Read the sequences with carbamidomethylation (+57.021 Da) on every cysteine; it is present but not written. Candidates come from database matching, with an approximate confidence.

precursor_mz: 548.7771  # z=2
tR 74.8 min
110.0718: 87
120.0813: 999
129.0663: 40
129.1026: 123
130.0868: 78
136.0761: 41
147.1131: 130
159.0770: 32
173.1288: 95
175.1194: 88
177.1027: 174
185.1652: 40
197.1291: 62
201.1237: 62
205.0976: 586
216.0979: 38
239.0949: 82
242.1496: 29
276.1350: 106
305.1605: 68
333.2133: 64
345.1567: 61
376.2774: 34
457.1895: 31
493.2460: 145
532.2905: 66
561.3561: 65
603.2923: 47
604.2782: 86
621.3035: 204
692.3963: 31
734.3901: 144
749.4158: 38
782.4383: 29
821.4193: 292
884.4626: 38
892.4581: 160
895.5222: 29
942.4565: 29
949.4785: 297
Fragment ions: imm F at 120.0813; b2 at 205.0976; y9 at 949.4785; y7 at 821.4193; y5 at 621.3035; a2 at 177.1027; y8 at 892.4581; y4 at 493.2460; y6 at 734.3901; y1 at 147.1131; y1-H2O at 129.1026; b3 at 276.1350; SI-CO internal at 173.1288; y5-NH3 at 604.2782; y1-NH3 at 130.0868; y3 at 333.2133; SI internal at 201.1237; b4-H2O at 345.1567; y5-H2O at 603.2923; GA internal at 129.0663; GAS internal at 216.0979; AS internal at 159.0770; IQ internal at 242.1496
Interpretation: FGASIQCSVK
Match probability: 99%
Elemental formula: C47H77N13O15S | Monoisotopic mass: 1095.5383 Da | Precursor mass error: +1.2 ppm | Cleavages seen: 8 of 9 | Species: Homo sapiens | Measured neutral mass: 1095.540 Da | Order taken from the database: S8-V9

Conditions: Species: Homo sapiens. Conditions of this sample: strain: HEK293T; material: cells; method: Q Exactive, data-dependent MS/MS. For digestion, trypsin was used. MS2 fragmentation method: HCD.